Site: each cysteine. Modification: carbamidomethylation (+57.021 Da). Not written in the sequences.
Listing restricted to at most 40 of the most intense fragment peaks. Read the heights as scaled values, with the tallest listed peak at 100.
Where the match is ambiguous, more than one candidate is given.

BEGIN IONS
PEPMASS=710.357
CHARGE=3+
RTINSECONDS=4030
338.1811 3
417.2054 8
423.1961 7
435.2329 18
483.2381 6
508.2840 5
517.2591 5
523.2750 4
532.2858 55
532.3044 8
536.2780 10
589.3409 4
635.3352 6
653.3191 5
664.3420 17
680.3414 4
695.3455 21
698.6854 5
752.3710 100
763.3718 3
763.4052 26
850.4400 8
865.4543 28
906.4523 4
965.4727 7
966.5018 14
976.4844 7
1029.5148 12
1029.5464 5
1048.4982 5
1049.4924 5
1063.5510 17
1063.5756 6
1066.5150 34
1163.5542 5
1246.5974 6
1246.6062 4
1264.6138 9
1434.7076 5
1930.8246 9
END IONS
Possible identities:
1) GDIHLQVSDTPTLGYPPYR 99%
PTMs: none
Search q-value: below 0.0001
Residues whose order the peaks leave open: G1-H4, Y18-R19
What each peak is:
338.1811  y2
417.2054  b8-NH3++
423.1961  b4
435.2329  y3
483.2381  b9++
508.2840  a5
523.2750  y9-H2O++
532.2858  y4
536.2780  b5
664.3420  b6
680.3414  b13-H2O++
695.3455  y5
752.3710  y6
763.4052  b7
850.4400  b8
865.4543  y7
965.4727  b9
966.5018  y8
1048.4982  b10-H2O
1049.4924  b10-NH3
1063.5510  y9
1066.5150  b10
1163.5542  b11
1246.6062  b12-H2O
1264.6138  b12
1434.7076  b14

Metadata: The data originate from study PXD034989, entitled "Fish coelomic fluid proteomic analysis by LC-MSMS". The protein sample was treated with trypsin for digestion. The instrument in this experiment was timsTOF Pro.